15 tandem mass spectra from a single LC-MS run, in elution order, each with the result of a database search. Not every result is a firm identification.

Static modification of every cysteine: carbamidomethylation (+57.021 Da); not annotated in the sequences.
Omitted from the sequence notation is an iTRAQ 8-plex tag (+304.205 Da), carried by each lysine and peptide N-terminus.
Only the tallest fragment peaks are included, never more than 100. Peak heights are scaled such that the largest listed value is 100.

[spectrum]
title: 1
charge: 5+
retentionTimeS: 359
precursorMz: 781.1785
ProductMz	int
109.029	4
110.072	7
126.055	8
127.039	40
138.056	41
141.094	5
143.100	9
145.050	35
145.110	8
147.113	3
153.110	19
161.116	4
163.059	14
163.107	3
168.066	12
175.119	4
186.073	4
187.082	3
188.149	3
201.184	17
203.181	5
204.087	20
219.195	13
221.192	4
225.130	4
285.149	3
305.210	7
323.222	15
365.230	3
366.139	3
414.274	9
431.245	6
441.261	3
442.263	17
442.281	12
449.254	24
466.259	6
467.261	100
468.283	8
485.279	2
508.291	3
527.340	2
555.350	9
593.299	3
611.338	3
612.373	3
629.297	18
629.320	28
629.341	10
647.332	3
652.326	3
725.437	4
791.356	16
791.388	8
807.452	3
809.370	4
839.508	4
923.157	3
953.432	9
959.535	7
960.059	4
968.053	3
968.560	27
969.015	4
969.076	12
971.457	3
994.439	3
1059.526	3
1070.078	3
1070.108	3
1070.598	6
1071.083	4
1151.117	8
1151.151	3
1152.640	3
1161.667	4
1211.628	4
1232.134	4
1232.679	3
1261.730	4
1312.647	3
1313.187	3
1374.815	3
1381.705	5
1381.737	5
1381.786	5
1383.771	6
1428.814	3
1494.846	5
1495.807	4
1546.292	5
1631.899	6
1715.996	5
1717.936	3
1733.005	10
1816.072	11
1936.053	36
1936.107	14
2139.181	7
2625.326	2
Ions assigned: no assignments
Plausible peptides: unassigned

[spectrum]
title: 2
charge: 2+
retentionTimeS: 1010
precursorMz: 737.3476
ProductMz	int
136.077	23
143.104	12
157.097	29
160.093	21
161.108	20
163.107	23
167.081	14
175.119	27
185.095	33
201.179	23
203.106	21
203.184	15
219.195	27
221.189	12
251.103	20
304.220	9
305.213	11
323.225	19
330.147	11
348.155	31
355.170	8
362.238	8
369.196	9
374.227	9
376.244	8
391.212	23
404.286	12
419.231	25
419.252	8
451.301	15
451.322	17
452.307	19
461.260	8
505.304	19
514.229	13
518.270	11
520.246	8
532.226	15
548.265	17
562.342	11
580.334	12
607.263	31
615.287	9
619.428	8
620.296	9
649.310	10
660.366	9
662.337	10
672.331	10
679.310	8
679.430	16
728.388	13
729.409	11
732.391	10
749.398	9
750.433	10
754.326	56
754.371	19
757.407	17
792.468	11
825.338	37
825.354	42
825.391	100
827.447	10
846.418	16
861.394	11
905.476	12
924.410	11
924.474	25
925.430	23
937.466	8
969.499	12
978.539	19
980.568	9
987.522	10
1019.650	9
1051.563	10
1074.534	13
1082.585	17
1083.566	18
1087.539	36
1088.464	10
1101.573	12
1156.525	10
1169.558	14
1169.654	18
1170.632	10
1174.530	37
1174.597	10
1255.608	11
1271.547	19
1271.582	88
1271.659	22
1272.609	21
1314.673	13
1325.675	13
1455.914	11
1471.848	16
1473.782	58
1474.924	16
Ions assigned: no assignments
Plausible peptides: unidentified

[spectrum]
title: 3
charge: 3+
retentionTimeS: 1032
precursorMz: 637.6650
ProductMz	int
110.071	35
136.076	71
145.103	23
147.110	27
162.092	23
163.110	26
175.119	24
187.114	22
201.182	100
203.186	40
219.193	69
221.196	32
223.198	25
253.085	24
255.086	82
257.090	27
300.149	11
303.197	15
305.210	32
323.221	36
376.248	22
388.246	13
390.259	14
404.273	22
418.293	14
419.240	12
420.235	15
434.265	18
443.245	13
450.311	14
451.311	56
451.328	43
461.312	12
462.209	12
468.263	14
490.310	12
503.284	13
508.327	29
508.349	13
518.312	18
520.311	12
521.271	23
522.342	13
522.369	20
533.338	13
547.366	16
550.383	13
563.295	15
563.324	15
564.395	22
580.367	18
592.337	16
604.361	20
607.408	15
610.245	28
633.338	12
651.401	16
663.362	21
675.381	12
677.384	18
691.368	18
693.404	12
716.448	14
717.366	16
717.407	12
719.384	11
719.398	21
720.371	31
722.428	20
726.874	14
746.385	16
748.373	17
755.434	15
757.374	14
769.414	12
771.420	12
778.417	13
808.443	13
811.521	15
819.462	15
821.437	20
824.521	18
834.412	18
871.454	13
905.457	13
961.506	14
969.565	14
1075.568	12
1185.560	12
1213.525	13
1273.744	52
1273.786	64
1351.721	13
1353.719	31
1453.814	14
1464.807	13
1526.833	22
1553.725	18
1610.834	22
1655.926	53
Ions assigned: no assignments
Plausible peptides: unknown

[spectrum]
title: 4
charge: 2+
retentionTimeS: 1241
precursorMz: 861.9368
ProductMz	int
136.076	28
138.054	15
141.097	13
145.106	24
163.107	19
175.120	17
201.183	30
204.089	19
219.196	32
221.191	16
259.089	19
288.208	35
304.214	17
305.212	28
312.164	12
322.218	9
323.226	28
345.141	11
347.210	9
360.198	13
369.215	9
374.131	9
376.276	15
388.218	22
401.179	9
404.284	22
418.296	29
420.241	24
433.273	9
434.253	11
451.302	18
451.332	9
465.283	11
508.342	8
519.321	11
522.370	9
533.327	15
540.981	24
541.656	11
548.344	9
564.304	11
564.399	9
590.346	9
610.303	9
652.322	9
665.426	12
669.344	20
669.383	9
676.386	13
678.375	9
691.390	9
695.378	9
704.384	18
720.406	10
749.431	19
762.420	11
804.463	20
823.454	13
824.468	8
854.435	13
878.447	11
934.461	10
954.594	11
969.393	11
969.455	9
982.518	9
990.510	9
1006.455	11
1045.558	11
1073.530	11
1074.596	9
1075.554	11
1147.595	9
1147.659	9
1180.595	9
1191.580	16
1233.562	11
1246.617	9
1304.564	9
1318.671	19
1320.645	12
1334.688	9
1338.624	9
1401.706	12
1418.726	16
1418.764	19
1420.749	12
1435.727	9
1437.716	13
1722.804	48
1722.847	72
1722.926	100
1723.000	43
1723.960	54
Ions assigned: 175.12: y1 | 288.21: y2 | 305.21: tag ion | 418.30: b1 | 533.33: b2 | 590.35: b3 | 704.38: b4 | 1045.56: b7 | 1435.73: b11
Plausible peptides:
1. LDGNPMISESSLR | fair

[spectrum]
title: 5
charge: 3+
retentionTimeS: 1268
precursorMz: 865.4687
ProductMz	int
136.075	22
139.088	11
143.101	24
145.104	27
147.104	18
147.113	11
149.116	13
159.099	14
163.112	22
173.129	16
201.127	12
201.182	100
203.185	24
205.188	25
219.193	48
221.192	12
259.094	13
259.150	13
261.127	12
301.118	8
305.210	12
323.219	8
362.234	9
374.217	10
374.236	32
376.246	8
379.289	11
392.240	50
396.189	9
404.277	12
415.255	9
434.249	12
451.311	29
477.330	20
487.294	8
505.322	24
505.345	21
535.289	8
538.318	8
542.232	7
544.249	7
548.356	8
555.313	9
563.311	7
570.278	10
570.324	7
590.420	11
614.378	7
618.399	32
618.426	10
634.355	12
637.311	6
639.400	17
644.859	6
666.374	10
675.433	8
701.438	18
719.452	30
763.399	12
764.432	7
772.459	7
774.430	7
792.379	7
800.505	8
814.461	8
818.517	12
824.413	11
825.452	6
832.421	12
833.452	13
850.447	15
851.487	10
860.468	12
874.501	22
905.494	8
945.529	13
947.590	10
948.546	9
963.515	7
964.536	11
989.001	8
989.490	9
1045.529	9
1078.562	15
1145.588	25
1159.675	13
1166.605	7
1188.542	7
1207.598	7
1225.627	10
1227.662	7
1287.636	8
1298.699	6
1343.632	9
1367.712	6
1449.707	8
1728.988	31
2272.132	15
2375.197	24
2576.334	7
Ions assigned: 136.08: Imm-Y | 305.21: tag ion | 392.24: b1 | 451.31: y1 | 477.33: a2 | 505.32: b2 | 590.42: a3 | 614.38: y2 | 618.40: b3 | 701.44: b4-18 | 719.45: b4 | 800.51: b5-18 | 818.52: b5 | 824.41: y10^2 | 874.50: y4 | 947.59: b6 | 989.00: y13^2 | 1045.53: y14^2
Plausible peptides:
1. SIITVETEEEREPYYK | firm

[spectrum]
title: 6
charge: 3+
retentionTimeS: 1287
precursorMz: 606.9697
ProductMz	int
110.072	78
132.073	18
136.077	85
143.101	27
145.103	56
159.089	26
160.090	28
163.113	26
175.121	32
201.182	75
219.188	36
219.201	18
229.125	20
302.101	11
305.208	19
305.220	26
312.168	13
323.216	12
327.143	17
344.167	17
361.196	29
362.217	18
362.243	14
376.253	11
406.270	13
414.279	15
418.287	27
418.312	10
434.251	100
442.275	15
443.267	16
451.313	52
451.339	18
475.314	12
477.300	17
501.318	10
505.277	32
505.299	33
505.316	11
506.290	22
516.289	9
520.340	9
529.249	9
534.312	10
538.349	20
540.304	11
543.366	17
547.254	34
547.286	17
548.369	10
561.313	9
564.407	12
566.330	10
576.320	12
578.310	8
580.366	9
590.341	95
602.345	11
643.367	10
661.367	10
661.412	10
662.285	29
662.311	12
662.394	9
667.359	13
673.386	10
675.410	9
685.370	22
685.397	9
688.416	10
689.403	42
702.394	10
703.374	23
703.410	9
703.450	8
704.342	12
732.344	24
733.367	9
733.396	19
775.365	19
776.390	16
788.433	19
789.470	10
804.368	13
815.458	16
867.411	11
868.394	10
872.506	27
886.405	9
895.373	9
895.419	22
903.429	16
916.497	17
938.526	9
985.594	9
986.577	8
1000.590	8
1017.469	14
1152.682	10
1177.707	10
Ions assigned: 159.09: Imm-W | 175.12: y1 | 305.21: tag ion | 344.17: y2-17 | 361.20: y2 | 434.25: b1 | 477.30: a2 | 505.30: b2 | 529.25: y4-18 | 547.25: y4 | 602.35: b3 | 662.29: y5 | 685.37: b4-18 | 775.37: y6 | 886.41: y7-17 | 903.43: y7 | 916.50: b6 | 1017.47: y8
Plausible peptides:
1. EAPTVNQIDGEWR | firm

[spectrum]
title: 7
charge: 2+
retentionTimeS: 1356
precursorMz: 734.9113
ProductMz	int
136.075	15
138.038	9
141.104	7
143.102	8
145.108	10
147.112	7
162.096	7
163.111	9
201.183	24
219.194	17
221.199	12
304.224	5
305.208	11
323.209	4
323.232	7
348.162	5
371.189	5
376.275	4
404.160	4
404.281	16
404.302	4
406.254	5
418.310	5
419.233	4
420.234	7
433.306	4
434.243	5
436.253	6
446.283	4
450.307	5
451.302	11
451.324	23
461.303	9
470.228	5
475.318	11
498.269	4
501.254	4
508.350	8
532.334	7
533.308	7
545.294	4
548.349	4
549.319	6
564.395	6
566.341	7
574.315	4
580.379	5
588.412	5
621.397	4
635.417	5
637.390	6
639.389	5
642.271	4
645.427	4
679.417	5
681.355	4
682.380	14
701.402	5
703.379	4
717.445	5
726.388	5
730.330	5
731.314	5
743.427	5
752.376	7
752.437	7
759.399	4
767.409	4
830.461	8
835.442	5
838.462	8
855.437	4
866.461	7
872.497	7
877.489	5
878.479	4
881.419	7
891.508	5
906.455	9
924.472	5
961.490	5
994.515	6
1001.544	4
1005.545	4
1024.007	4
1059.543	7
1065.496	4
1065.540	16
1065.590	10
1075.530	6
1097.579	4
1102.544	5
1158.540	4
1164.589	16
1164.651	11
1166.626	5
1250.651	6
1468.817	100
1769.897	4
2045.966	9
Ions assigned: 404.28: b1 | 433.31: y1-18 | 451.32: y1 | 475.32: b2 | 508.35: y2 | 679.42: y4 | 726.39: prec-17^2 | 961.49: b7 | 994.52: y7 | 1065.54: y8 | 1468.82: prec
Plausible peptides:
1. VAEDAGNGK | tentative

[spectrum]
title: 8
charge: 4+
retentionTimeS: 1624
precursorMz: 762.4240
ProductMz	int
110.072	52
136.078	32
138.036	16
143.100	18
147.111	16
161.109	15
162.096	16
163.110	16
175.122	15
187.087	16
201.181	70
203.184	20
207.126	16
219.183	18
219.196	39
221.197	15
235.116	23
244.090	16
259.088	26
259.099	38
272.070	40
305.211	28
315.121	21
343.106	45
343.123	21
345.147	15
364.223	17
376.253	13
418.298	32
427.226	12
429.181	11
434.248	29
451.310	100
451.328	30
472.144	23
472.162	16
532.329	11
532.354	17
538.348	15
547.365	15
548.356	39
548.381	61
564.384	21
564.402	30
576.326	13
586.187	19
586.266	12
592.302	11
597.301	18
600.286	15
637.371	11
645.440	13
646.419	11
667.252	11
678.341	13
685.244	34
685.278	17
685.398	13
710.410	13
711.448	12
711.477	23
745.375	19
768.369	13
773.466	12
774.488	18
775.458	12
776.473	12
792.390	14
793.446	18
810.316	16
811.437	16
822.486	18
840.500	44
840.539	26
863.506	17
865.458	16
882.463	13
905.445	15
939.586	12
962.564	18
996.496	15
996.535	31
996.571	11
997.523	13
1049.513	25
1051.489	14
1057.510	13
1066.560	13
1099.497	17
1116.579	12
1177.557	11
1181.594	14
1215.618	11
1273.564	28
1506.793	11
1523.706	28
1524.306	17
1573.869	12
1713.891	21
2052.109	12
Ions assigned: 110.07: Imm-H | 136.08: Imm-Y | 305.21: tag ion | 434.25: b1 | 451.31: y1 | 548.38: y2 | 597.30: b2 | 710.41: b3 | 793.45: b4-18 | 811.44: b4 | 882.46: b5 | 996.54: b6 | 1066.56: b16-18^2 | 1573.87: y11-17 | 1713.89: b12
Plausible peptides:
1. EYITANPILHQEYATTIVHPK | tentative

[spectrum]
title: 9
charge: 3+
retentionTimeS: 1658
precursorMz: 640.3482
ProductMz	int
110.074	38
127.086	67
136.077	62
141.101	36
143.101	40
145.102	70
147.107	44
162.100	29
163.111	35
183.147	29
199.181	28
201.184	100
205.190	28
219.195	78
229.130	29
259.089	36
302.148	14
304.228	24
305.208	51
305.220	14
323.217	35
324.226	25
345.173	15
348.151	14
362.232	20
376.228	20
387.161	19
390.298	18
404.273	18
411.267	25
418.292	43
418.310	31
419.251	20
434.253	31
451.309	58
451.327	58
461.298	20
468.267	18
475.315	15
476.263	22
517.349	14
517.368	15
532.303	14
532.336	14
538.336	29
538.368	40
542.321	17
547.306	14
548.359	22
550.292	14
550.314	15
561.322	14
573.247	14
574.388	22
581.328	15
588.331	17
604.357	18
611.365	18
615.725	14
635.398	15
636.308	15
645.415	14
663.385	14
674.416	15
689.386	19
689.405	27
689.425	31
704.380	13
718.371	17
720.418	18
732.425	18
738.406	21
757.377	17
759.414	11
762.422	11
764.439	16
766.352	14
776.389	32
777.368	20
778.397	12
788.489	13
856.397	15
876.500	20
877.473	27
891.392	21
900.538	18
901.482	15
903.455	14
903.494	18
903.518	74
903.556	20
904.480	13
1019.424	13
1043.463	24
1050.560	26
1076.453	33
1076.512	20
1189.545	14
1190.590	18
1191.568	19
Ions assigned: no assignments
Plausible peptides: not identified

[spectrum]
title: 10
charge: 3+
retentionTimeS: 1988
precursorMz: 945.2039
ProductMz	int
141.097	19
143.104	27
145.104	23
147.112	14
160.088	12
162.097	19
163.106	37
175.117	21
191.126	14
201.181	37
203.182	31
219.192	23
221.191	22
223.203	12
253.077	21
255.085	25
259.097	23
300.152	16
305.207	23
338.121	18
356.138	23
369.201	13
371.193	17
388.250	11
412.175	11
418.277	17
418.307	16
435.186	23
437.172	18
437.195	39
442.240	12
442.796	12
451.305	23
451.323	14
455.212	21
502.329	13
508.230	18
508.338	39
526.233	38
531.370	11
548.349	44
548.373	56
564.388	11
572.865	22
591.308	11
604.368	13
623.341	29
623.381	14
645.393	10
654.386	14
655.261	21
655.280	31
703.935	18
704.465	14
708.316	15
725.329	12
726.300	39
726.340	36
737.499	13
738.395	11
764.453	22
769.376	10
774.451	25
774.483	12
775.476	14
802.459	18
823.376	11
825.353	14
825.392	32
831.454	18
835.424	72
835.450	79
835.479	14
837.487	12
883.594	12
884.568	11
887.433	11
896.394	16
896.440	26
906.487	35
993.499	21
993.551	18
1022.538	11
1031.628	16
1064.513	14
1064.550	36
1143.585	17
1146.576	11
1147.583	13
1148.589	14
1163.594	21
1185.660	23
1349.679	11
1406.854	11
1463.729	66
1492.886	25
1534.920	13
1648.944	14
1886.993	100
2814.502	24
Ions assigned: 442.80: b2^2 | 451.32: y1 | 548.37: y2 | 572.87: b4^2 | 645.39: y3-18 | 703.94: b6^2 | 737.50: b1 | 764.45: y4 | 884.57: b2 | 1022.54: y6 | 1143.59: b13^2 | 1406.85: b6 | 1534.92: b7 | 1648.94: b8
Plausible peptides:
1. KFFIYVQNYEETDPK | good

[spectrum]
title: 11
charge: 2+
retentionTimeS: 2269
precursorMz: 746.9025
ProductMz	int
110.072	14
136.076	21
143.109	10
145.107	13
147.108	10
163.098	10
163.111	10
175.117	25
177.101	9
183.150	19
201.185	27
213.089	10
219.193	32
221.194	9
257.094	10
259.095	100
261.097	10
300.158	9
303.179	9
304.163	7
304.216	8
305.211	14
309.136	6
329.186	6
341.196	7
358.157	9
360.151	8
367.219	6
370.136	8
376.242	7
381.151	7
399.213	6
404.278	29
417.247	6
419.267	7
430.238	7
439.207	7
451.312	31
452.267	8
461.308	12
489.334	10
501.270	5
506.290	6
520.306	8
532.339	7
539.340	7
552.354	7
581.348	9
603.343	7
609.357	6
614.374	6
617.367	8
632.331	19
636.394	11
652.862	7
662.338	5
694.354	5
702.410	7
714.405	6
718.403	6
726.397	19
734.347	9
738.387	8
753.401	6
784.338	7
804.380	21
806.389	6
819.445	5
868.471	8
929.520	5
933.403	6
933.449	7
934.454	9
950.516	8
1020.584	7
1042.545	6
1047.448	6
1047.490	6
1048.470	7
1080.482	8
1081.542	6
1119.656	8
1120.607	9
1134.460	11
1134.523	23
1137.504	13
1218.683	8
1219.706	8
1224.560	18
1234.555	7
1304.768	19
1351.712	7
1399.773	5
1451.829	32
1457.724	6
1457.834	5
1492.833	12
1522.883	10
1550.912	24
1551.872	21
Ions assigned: no assignments
Plausible peptides: no confident match

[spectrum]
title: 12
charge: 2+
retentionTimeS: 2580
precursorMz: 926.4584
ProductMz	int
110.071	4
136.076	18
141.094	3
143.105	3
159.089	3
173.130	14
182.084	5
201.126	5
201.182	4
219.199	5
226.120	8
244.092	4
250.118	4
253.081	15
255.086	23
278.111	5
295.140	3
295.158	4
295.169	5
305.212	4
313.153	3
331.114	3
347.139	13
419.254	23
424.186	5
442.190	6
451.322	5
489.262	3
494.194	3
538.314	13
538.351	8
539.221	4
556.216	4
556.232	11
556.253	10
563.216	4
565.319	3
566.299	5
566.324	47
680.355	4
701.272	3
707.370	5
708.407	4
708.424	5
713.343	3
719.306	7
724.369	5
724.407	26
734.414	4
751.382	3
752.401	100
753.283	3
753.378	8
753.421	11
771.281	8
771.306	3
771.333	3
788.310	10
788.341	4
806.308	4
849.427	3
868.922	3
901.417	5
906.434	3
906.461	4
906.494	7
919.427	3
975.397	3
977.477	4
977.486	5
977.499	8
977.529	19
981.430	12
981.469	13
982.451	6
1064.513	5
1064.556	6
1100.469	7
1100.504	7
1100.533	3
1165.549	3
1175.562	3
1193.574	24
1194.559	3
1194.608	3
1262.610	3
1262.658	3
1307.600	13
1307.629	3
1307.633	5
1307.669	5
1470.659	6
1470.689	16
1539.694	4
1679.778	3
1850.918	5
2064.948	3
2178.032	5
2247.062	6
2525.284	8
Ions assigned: 136.08: Imm-Y | 159.09: Imm-W | 173.13: internal SI-28 | 182.08: y1 | 201.13: internal SI | 226.12: internal PGA | 244.09: internal EN | 295.17: y2 | 305.21: tag ion | 313.15: internal PGAS | 419.25: b1 | 442.19: internal PGASE | 566.32: b2 | 724.41: a3 | 752.40: b3 | 771.31: y6-17 | 788.34: y6 | 906.49: b5 | 977.53: b6 | 1064.56: b7 | 1100.50: y10 | 1175.56: b8-18 | 1193.57: b8 | 1307.63: b9 | 1470.69: b10 | 1539.69: b11-18
Plausible peptides:
1. NFWPGASENYSIY | firm

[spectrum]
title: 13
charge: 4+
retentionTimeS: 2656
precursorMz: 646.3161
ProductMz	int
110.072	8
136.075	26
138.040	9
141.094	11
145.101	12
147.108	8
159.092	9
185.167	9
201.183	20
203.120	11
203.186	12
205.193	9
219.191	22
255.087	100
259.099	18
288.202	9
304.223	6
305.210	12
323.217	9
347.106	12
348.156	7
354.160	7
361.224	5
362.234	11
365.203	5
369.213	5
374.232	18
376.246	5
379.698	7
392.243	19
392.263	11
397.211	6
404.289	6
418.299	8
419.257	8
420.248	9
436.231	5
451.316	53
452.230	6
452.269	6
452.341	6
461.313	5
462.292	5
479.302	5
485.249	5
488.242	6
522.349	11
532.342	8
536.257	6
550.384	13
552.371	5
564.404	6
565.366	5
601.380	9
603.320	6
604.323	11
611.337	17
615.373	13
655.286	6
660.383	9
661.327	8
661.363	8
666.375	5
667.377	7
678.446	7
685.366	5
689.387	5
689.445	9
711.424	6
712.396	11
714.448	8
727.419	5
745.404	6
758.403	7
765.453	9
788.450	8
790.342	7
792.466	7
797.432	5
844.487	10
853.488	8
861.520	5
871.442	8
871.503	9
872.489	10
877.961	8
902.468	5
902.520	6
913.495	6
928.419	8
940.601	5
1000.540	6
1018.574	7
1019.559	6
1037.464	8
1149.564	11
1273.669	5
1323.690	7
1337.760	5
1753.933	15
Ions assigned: 136.08: Imm-Y | 305.21: tag ion | 392.24: b1 | 451.32: y1 | 604.32: b3 | 611.34: y2 | 712.40: y3 | 758.40: b5 | 1000.54: b7-18
Plausible peptides:
1. SPDGPIFMVICGEYTCK | good

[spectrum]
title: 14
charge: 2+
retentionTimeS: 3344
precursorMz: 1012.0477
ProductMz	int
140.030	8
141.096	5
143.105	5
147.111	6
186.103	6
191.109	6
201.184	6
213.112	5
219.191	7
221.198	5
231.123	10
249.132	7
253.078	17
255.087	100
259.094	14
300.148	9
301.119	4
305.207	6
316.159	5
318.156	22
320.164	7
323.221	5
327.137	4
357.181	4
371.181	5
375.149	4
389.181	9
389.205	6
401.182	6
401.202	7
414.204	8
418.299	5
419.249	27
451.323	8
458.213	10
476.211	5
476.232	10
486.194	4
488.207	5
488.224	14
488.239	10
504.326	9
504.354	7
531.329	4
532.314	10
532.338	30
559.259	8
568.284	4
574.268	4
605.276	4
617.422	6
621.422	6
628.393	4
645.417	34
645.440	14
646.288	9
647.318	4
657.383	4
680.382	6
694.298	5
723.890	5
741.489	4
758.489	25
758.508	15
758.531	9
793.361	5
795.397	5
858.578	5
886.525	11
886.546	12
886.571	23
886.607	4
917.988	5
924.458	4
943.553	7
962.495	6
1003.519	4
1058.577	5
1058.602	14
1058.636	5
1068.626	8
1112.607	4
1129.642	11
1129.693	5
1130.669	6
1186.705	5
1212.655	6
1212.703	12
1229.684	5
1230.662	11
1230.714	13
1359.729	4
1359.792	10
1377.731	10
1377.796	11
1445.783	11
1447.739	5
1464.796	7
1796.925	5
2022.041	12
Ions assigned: no assignments
Plausible peptides: not identified

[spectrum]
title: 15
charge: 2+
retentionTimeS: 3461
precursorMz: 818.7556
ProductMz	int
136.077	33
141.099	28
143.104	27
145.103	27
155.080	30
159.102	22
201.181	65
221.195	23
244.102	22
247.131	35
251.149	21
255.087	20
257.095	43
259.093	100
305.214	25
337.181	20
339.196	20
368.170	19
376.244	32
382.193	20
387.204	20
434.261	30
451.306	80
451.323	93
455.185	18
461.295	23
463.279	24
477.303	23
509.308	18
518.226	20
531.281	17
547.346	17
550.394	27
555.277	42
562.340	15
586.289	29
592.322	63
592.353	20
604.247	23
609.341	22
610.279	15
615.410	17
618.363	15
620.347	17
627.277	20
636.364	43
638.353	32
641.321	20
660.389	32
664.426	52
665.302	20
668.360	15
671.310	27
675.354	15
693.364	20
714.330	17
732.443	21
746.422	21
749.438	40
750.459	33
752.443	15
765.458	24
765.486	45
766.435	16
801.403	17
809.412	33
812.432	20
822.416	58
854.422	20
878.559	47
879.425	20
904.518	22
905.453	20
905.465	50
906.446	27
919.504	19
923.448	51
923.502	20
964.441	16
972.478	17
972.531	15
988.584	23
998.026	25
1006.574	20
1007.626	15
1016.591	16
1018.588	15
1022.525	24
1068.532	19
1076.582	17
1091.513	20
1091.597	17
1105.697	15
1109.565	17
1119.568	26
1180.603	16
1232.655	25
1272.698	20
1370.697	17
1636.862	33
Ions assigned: no assignments
Plausible peptides: unidentified

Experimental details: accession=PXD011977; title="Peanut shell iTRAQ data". Species of origin: Arachis hypogaea. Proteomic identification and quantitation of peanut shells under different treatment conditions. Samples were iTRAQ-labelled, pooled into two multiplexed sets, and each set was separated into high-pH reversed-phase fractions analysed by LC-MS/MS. Sample conditions: run type: fraction series; material: shell; extract: high-pH reversed-phase peptide fraction; itraq channels: mixed treatment conditions. Digestion protease: trypsin. MS used: TripleTOF 5600.